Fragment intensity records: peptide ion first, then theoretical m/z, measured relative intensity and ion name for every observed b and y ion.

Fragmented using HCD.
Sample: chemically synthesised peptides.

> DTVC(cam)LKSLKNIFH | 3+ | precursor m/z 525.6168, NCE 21
156.077 67 y1
217.082 32 b2
303.145 4 y2
316.150 4 b3
329.687 5 y5^2
386.229 2 y6^2
429.745 10 y7^2
476.181 4 b4
493.793 10 y8^2
523.289 3 b9^2
530.272 14 y4
550.335 16 y9^2
580.311 2 b10^2
589.265 5 b5
630.350 100 y10^2
636.853 3 b11^2
658.367 4 y5
679.884 99 y11^2
710.387 19 b12^2
730.408 3 y12^2
804.392 2 b7
917.476 4 b8

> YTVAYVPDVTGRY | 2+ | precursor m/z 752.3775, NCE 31
182.081 5 y1
265.118 23 b2
364.187 12 b3
395.204 2 y3
404.203 4 y7^2
435.224 14 b4
496.251 3 y4
595.320 16 y5
598.287 5 b5
710.347 3 y6
807.400 100 y7
906.468 29 y8
1069.531 27 y9
1140.568 25 y10
1239.637 10 y11

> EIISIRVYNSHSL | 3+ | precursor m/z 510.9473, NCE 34
110.071 51 Imm-H
132.102 3 y1
219.134 10 y2
243.134 10 b2
356.193 8 y3
443.225 4 y4
488.254 12 y8^2
544.796 15 y9^2
557.268 5 y5
588.312 100 y10^2
644.854 38 y11^2
720.331 3 y6
819.400 2 y7

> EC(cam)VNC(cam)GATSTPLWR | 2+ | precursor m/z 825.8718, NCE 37
175.119 55 y1
290.081 47 b2
361.198 13 y2
389.149 6 b3
474.282 3 y3
503.192 2 b4
571.335 60 y4
672.383 15 y5
759.415 27 y6
860.462 40 y7
931.500 16 y8
988.521 54 y9
1148.552 100 y10
1262.595 37 y11
1361.663 11 y12

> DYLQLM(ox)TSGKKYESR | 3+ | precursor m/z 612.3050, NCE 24
262.151 6 y2
279.098 58 b2
392.182 16 b3
528.278 6 y9^2
554.257 3 y4
601.795 29 y10^2
658.337 74 y11^2
682.352 3 y5
722.367 100 y12^2
722.861 55 b12^2
778.909 94 y13^2

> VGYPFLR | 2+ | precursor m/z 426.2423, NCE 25
157.097 7 b2
175.119 3 y1
266.666 25 y4^2
288.203 1 y2
320.160 6 b3
348.197 15 y5^2
435.271 6 y3
532.324 100 y4
695.388 13 y5
752.409 40 y6

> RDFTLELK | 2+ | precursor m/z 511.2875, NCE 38
147.113 45 y1
260.197 26 y2
272.135 8 b2
389.239 2 y3
419.204 3 b3
520.251 27 b4
633.336 39 b5
762.378 100 b6
875.462 6 b7

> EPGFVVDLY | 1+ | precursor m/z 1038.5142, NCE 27
284.124 4 b3
295.165 11 y2
410.192 4 y3
431.193 37 b4
509.261 11 y4
530.261 100 b5
608.329 7 y5
629.329 63 b6
744.356 41 b7
812.419 4 y7
857.440 56 b8
909.472 7 y8

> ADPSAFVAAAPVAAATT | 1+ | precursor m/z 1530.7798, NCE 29
221.113 1 y2
371.156 2 b4
434.225 4 y5
442.193 5 b5
589.262 21 b6
630.346 62 y7
688.330 46 b7
701.383 21 y8
759.367 50 b8
772.420 3 y9
830.404 89 b9
843.457 3 y10
901.441 100 b10
998.494 4 b11
1097.563 7 b12
1168.600 7 b13
1239.637 8 b14
1310.674 5 b15
1344.716 3 y15
1411.722 2 b16

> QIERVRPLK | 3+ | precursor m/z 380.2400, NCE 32
147.113 83 y1
260.197 12 y2
357.250 25 y3
384.764 38 y6^2
449.285 58 y7^2
496.804 100 b8^2
505.827 96 y8^2
513.351 12 y4
612.419 17 y5
626.362 17 b5